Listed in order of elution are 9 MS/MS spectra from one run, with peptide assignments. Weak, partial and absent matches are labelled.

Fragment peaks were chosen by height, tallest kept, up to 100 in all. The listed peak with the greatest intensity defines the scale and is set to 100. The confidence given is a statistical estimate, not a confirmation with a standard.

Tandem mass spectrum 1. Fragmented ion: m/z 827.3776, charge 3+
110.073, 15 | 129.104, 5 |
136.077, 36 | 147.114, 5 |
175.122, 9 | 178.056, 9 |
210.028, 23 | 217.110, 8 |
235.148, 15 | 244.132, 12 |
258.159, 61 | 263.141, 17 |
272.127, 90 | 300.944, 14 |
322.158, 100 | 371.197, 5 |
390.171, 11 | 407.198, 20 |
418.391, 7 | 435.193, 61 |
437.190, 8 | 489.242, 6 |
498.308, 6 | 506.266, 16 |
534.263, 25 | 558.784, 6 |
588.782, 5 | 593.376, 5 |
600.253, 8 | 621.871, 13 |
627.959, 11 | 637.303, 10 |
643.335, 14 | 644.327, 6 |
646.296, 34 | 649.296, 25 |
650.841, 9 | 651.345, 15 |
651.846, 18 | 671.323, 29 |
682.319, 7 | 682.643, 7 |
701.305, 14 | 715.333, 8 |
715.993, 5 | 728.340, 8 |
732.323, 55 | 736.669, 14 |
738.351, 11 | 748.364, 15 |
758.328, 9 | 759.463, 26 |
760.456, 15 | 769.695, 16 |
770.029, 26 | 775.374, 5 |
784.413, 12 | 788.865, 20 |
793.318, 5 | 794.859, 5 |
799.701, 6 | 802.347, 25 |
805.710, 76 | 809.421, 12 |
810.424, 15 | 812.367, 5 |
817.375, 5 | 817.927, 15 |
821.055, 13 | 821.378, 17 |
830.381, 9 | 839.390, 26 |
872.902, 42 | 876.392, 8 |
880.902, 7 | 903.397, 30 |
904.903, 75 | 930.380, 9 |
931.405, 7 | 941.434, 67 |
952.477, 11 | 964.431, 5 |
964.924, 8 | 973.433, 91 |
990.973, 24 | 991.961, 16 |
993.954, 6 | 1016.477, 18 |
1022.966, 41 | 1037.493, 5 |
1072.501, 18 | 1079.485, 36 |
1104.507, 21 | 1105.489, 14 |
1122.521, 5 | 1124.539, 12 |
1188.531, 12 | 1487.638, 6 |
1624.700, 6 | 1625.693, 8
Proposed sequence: GDVYVHGYREDGDITTTYDM[+15.9949]R as its M+1 isotope (0.99)
Modified residues: oxidation on M20
Intensity explained: 73%
Peak assignments:
110.073 H immonium
136.077 Y immonium
175.122 y1
235.148 VY-CO internal
244.132 a3
258.159 y2-CH4SO
263.141 VY internal
272.127 b3
322.158 y2
407.198 a4
435.193 b4
437.190 y3
506.266 a5
534.263 b5
588.782 b10++
600.253 y4
637.303 y5-CH4SO
646.296 b11++
671.323 b6
701.305 y5
728.340 b7
732.323 b13++
736.669 y18+++
738.351 y6-CH4SO
769.695 y19+++
770.029 y19+++ M+1
788.865 b14++
794.859 y13++
802.347 y6
805.710 precursor-CH4SO+++
830.381 b15-H2O++
839.390 b15++
872.902 y15-CH4SO++
876.392 y14++
880.902 b16-H2O++
903.397 y7
904.903 y15++
941.434 y16-CH4SO++
964.431 y16-H2O++
964.924 y16-NH3++
973.433 y16++
990.973 y17-CH4SO++
1016.477 y8
1022.966 y17++
1072.501 y18-CH4SO++
1079.485 b19++
1104.507 y18++
1124.539 y10-CH4SO
1188.531 y10

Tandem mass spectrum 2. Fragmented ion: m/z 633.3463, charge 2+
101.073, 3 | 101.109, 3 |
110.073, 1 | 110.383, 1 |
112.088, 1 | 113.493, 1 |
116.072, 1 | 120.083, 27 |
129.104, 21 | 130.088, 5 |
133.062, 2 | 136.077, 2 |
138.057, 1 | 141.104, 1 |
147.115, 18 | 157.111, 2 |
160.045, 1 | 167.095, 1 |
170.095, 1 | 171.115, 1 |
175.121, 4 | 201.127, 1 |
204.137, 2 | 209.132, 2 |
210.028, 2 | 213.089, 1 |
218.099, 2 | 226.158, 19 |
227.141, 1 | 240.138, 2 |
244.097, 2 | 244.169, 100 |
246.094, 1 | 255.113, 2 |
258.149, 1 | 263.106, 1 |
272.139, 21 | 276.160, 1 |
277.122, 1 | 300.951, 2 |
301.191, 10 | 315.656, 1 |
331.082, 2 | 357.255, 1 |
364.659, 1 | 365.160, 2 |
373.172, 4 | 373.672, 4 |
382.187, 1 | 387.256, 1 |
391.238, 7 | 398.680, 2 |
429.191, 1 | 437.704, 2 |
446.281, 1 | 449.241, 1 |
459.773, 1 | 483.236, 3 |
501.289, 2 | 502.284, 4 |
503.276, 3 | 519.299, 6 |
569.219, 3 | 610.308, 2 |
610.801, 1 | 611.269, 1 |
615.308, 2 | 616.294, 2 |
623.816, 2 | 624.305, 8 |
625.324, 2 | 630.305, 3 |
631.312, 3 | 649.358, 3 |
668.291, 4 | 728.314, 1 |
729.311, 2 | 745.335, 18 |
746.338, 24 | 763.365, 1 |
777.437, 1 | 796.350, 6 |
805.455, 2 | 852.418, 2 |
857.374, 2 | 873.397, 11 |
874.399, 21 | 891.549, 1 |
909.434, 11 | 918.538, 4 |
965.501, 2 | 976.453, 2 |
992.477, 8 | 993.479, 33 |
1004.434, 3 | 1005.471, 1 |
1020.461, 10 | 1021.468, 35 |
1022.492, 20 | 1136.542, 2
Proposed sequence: NMEH[+57.0215]VQIIPK (0.90)
Modified residues: carbamidomethylation on H4
Error: +14.4 ppm
Intensity explained: 36%
Protein: Pyruvate kinase (pyk, A0AB35G0F5)
Peak assignments:
101.073 Q immonium
101.109 K immonium
110.073 H immonium
129.104 y1-H2O
130.088 y1-NH3
147.115 y1
218.099 a2
226.158 y2-H2O
227.141 y2-NH3
244.169 y2
246.094 b2
357.255 y3
398.680 b6++
446.281 y7++
502.284 y8-NH3++
569.219 b4
668.291 b5
796.350 b6
891.549 y7
909.434 b7

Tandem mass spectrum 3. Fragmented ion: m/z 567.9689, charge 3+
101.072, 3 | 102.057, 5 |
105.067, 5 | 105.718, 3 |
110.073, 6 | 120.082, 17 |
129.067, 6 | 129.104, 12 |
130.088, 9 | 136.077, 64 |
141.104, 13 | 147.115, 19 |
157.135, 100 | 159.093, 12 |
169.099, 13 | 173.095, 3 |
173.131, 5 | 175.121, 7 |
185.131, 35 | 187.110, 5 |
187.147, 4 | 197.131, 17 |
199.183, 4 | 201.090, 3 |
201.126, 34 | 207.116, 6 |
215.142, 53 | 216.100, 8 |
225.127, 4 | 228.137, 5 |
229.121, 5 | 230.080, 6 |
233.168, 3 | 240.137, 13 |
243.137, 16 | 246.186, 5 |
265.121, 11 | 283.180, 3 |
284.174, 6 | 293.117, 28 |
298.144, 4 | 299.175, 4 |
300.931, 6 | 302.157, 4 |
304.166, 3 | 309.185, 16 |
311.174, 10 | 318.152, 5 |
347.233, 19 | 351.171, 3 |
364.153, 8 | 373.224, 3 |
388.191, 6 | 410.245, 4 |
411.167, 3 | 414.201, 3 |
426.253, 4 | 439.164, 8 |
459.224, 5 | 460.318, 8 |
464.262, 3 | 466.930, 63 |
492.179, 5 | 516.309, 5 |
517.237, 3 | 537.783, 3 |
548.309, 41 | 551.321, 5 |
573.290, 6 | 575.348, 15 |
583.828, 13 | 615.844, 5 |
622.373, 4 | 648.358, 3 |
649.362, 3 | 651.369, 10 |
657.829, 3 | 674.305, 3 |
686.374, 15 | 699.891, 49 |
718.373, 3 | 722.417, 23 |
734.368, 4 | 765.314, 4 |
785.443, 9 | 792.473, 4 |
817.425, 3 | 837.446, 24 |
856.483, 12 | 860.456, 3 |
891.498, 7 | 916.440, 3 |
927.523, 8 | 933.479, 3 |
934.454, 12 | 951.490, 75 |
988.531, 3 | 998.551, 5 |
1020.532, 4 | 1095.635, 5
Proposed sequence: EIYEAPAAAVLM[+15.9949]AAHK as its M+1 isotope (0.99)
Modified residues: oxidation on M12
Intensity explained: 32%
Protein: Argininosuccinate synthase (argG, A0AB35FXF0)
Peak assignments:
102.057 a1
110.073 H immonium
129.104 y1-H2O
130.088 y1-NH3
136.077 Y immonium
147.115 y1
215.142 a2
225.127 b2-H2O
240.137 APA internal
243.137 b2
284.174 y2
298.144 EAP internal
311.174 APAA internal
364.153 YEA internal
388.191 b3-H2O
410.245 PAAAV internal
426.253 y4
464.262 y9++
516.309 y11-CH4SO++
517.237 b4-H2O
548.309 y11++
573.290 y5
583.828 y12++
622.373 y6-CH4SO
648.358 y13++
686.374 y6
785.443 y7
856.483 y8
916.440 b9
927.523 y9
998.551 y10

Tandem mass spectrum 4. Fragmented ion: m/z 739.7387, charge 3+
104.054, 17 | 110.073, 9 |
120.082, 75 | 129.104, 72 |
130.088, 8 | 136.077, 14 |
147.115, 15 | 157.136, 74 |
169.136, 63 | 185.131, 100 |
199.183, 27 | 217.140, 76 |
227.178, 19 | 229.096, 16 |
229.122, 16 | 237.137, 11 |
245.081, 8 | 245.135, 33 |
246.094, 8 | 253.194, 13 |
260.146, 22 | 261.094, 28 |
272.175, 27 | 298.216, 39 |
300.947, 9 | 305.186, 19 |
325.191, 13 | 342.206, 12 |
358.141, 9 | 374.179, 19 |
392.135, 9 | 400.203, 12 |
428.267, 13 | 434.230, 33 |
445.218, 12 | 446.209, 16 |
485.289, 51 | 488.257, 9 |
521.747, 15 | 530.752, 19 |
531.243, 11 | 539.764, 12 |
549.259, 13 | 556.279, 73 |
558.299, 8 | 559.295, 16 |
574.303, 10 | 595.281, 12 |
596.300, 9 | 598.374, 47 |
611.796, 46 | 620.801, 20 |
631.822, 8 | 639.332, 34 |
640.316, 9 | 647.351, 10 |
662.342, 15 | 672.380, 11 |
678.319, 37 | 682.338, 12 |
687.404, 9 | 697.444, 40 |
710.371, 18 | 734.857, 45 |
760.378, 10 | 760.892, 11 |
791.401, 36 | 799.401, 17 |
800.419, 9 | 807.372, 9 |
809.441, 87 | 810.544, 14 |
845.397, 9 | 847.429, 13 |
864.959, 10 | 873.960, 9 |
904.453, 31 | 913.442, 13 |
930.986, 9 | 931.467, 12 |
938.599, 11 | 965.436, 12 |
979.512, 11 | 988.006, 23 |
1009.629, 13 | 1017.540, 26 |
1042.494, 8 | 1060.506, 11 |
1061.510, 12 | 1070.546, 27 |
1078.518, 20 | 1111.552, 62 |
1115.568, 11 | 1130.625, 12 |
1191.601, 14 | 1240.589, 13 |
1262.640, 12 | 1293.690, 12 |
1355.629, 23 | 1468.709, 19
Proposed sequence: HVYPANYNTFAQLVIGGVPR as its M+1 isotope (0.99)
Modified residues: none
Intensity explained: 19%
Peak assignments:
110.073 H immonium
120.082 F immonium
136.077 Y immonium
237.137 b2
272.175 y2
400.203 b3
428.267 y4
485.289 y5
521.747 b9-H2O++
530.752 b9++
595.281 b10-H2O++
598.374 y6
682.338 b6
697.444 y7
760.378 b13++
845.397 b7
1009.629 y10
1042.494 b9-H2O
1060.506 b9
1061.510 b9 M+1

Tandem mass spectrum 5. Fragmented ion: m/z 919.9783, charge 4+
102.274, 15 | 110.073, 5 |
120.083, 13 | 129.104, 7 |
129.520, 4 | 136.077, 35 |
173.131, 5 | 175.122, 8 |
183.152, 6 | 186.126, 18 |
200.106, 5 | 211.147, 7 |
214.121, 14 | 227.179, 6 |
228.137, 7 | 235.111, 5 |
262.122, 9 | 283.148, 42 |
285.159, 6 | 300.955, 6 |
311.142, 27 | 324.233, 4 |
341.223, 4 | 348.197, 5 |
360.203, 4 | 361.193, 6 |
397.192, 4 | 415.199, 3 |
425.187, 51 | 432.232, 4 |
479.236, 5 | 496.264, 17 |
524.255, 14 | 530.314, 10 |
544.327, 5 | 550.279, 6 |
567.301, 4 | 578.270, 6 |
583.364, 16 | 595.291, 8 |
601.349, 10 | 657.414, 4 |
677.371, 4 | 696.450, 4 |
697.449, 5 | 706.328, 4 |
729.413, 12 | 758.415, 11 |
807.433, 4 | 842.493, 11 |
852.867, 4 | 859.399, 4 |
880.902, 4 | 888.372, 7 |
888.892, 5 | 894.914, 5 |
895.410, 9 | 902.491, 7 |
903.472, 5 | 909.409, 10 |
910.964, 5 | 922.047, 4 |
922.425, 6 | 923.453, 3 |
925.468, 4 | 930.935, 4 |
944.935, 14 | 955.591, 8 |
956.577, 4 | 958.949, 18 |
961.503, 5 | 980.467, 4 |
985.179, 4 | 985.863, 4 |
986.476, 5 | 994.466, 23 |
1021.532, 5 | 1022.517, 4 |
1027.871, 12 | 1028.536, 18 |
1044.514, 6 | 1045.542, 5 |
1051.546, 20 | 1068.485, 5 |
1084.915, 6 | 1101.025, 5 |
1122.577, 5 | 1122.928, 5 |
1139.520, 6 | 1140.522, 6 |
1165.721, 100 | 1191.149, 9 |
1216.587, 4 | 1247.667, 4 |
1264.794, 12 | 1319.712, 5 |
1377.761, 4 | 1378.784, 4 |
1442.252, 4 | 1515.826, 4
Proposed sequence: YFNVAGAAEDGSIGEDHTPETHLVPIILQAGLGQR as its M+1 isotope (0.99)
Modified residues: none
Intensity explained: 63%
Peak assignments:
110.073 H immonium
120.083 F immonium
136.077 Y immonium
175.122 y1
183.152 PI-CO internal
186.126 NV-CO internal
200.106 QA internal
211.147 PI internal
214.121 NV internal
227.179 II internal
228.137 VAG internal
262.122 FN internal
283.148 a2
285.159 NVA internal
311.142 b2
324.233 PII internal
360.203 y3
361.193 FNV internal
397.192 a3
425.187 b3
432.232 FNVA internal
496.264 a4
524.255 b4
530.314 y5
567.301 a5
578.270 b5-NH3
583.364 y11++
595.291 b5
601.349 y6
677.371 PETHLV internal
706.328 b7-NH3
729.413 y7
842.493 y8
909.409 b18-NH3++
955.591 y9
961.503 y27+++
985.179 y28+++
1027.871 y30+++
1051.546 y31+++
1122.577 y33+++
1165.721 y11
1191.149 y22++
1264.794 y12
1319.712 y25++

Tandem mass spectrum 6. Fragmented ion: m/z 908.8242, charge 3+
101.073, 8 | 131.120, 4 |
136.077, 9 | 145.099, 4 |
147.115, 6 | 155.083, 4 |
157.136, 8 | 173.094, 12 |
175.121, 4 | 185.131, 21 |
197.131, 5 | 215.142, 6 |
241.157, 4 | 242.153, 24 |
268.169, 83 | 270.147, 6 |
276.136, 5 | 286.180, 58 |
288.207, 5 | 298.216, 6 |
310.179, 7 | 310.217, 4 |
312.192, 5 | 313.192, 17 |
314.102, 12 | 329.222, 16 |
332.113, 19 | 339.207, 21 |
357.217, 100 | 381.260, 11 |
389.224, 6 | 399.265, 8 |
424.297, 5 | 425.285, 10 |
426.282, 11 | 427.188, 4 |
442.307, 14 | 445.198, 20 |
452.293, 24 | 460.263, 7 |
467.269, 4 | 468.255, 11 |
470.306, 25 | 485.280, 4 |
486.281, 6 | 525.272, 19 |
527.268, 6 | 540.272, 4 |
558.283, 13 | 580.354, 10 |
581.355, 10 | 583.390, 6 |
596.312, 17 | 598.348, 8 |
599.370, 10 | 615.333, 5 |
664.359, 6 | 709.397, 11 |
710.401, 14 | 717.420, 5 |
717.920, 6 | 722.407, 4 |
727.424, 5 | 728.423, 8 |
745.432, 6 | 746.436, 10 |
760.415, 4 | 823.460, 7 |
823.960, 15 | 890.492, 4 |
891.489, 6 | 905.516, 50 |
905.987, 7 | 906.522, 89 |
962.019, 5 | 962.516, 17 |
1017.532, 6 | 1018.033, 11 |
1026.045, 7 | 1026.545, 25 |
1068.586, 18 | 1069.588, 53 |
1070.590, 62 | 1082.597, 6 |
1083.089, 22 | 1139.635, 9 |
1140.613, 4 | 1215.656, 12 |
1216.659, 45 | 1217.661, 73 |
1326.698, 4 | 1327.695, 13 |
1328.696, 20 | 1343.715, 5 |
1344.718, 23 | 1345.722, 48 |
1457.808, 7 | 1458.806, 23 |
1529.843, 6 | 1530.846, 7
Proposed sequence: DSELLIQNYPDVTSSLLRPYEIR as its M+3 isotope (0.70); else DSELLIQN[+0.9840]YPDVTSSLLRPYEIR as its M+2 isotope (0.15)
Deamidation and a 13C precursor both add about 1 Da.
Protein: Alpha-glucosidase (KII88_00375, A0AB35FWI1)
Peak assignments (best match):
101.073 Q immonium
136.077 Y immonium
175.121 y1
288.207 y2
314.102 b3-H2O
332.113 b3
427.188 b4-H2O
445.198 b4
540.272 b5-H2O
558.283 b5
717.420 y12++
717.920 y12++ M+1
823.460 y14++
823.960 y14++ M+1
962.019 y16++
962.516 y16++ M+1
1017.532 y17-NH3++
1018.033 y17-NH3++ M+1
1026.045 y17++
1026.545 y17++ M+1
1082.597 y18++
1083.089 y18++ M+1
1530.846 y13-H2O

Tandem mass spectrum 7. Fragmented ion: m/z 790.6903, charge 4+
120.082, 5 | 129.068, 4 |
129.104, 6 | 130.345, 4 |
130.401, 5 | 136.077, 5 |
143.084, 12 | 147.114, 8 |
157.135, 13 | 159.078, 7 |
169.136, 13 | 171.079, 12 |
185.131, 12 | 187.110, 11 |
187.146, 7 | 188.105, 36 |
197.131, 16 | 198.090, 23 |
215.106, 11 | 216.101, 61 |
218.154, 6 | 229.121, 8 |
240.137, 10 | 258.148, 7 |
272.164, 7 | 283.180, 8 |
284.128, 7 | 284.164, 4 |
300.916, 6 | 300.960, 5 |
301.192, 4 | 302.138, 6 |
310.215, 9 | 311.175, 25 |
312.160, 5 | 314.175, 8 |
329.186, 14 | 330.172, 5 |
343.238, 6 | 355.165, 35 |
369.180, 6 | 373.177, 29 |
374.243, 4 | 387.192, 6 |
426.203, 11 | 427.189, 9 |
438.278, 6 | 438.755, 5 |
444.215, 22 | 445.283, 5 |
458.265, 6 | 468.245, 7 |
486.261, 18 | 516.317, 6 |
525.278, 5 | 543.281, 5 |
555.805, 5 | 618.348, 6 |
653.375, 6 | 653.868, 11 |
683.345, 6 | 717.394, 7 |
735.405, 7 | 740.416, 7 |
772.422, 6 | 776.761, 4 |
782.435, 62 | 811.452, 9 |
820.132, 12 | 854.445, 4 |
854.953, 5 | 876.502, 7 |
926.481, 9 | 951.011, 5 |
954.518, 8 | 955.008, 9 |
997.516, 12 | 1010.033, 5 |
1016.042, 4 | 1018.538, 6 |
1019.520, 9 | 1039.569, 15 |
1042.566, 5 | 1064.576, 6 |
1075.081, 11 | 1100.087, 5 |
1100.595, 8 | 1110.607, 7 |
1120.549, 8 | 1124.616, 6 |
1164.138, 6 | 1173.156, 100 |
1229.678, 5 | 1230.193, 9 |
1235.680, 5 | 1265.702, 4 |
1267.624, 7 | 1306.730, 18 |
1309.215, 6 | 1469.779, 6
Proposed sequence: NTIDVSAIPVLQSLTHYPVIADASHAAGVAK as its M+1 isotope (0.99)
Modified residues: none
Intensity explained: 73%
Peak assignments:
129.068 AG internal
129.104 y1-H2O
136.077 Y immonium
143.084 AA internal
147.114 y1
157.135 AI-CO internal
159.078 SA internal
169.136 PV-CO internal
185.131 AI internal
187.110 VS internal
188.105 a2
197.131 PV internal
198.090 b2-H2O
215.106 DV internal
216.101 b2
218.154 y2
229.121 ID internal
240.137 VSA-H2O internal
258.148 VSA internal
272.164 SAI internal
284.128 DVS-H2O internal
301.192 a3
302.138 DVS internal
310.215 IPV internal
311.175 b3-H2O
312.160 b3-NH3
329.186 b3
330.172 TID internal
373.177 DVSA internal
374.243 y4
426.203 b4-H2O
427.189 b4-NH3
438.278 PVLQ internal
444.215 b4
445.283 y5
516.317 y6
525.278 b5-H2O
543.281 b5
555.805 y12++
653.375 y7
653.868 y14++
683.345 b7-H2O
735.405 y15++
740.416 y8
782.435 y23+++
811.452 y9
820.132 y24+++
854.445 y17++
854.953 y17++ M+1
926.481 y10
954.518 y19++
997.516 y11
1010.033 y20-NH3++
1018.538 y20++
1075.081 y21++
1110.607 y12
1124.616 y22++
1164.138 y23-H2O++
1173.156 y23++
1229.678 y24++
1306.730 y14
1469.779 y15

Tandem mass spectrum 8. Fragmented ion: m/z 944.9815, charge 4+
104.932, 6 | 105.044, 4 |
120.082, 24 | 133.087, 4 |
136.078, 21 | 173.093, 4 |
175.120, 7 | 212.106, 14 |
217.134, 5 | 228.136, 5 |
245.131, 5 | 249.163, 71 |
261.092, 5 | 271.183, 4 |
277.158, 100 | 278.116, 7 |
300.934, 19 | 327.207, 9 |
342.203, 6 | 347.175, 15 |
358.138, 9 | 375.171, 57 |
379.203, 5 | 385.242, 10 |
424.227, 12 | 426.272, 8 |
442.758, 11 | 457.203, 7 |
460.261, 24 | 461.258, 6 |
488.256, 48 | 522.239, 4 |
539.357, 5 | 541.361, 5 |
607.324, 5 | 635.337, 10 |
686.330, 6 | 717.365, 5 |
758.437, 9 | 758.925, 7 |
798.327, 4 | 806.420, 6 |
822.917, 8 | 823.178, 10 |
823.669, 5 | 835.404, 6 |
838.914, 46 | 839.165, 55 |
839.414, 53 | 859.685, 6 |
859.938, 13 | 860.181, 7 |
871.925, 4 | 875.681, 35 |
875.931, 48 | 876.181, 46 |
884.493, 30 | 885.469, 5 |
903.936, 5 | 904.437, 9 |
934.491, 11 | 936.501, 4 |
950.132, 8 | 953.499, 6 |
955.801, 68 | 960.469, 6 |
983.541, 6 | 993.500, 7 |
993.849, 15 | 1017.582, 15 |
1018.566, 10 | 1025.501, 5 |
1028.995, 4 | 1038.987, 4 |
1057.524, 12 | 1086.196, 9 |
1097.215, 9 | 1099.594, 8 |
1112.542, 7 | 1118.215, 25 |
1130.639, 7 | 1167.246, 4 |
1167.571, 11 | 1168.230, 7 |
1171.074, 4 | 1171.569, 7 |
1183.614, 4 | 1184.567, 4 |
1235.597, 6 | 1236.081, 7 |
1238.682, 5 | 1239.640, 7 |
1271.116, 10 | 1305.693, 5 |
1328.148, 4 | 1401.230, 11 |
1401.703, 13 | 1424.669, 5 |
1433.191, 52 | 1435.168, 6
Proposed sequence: YIFPGGYIPNIAENIGHIM[+15.9949]NSSMQIDDVEPLRR as its M+1 isotope (0.45); else YIFPGGYIPNIAENIGHIMNSSM[+15.9949]QIDDVEPLRR as its M+1 isotope (0.45)
Localization is not certain.
Protein: Class I SAM-dependent methyltransferase (KII88_06175, A0AB35G0I6)
Peak assignments (best match):
120.082 F immonium
136.078 Y immonium
175.120 y1
249.163 a2
271.183 y4++
277.158 b2
278.116 GGY internal
375.171 IM[+15.9949]N internal
385.242 y6++
424.227 b3
442.758 y7++
541.361 y4
686.330 y17+++
838.914 y30++++
839.165 y30++++ M+1
839.414 y30++++ M+2
871.925 y15-CH4SO++
875.681 y31++++
875.931 y31++++ M+1
876.181 y31++++ M+2
884.493 y7
903.936 y15++
904.437 y15++ M+1
955.801 y25+++
960.469 y16++
993.500 y26+++
1028.995 y17++
1057.524 y18++
1118.215 y30+++
1167.246 y31+++
1167.571 y31+++ M+1
1171.074 y20++
1171.569 y20++ M+1
1235.597 y21++
1271.116 y22++
1424.669 y25-NH3++
1433.191 y25++

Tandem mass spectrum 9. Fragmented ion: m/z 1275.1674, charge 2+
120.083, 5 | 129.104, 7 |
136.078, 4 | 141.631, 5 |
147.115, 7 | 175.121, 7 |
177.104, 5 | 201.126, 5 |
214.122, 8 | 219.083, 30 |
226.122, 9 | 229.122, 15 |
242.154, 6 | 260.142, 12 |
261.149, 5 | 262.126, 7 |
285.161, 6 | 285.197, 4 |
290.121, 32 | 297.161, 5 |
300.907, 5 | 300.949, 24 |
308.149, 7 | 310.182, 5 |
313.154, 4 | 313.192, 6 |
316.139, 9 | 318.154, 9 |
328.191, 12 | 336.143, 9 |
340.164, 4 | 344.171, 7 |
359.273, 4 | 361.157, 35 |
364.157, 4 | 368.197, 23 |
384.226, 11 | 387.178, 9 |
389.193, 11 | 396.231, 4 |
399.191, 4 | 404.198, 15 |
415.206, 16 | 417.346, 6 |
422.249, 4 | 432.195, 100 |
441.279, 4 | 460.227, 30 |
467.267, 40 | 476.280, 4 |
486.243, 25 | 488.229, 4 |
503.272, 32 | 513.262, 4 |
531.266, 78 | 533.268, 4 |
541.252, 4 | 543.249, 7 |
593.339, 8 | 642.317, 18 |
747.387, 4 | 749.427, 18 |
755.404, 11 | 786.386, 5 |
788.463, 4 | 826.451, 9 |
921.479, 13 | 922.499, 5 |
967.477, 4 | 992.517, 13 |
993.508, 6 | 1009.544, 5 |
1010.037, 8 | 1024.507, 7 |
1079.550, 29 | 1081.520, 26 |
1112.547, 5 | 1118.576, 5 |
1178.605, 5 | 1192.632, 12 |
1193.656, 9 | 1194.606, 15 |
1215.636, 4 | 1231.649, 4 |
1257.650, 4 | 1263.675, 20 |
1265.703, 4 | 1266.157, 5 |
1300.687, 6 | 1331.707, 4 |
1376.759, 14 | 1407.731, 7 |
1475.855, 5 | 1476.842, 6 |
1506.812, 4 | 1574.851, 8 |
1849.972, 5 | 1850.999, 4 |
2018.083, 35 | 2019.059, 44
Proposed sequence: M[+15.9949]AAAAVPASDTAVIAISAGDGVADLFK as its M+1 isotope (0.99)
Modified residues: oxidation on M1
Intensity explained: 54%
Protein: DAK2 domain-containing protein (KII88_03830, A0AB35FYT3)
Peak assignments:
120.083 F immonium
129.104 y1-H2O
147.115 y1
214.122 AAA internal
219.083 b2
226.122 b3-CH4SO
242.154 AAV internal
262.126 a3
285.161 AAAA internal
290.121 b3
297.161 b4-CH4SO
313.192 AAAV internal
361.157 b4
368.197 b5-CH4SO
404.198 a5
432.195 b5
467.267 b6-CH4SO
503.272 a6
513.262 b6-H2O
531.266 b6
543.249 PASDTA internal
593.339 y5
749.427 y7
786.386 b9
921.479 y9
992.517 y10
1009.544 y21++
1010.037 y21++ M+1
1079.550 y11
1192.632 y12
1263.675 y13
1266.157 precursor-NH3++
1376.759 y14
1849.972 y19
2018.083 y21

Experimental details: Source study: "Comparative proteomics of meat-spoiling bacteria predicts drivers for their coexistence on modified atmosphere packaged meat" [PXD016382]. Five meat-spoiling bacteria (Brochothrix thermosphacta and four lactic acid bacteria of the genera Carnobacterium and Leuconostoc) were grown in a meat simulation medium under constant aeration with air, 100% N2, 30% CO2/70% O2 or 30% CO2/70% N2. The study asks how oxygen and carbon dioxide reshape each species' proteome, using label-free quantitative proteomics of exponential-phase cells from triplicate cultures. Sample conditions: material: bacterial cells; medium: meat simulation medium; time: exponential growth phase. Enzyme: trypsin. Instrument: Q Exactive HF-X; fragmentation: HCD.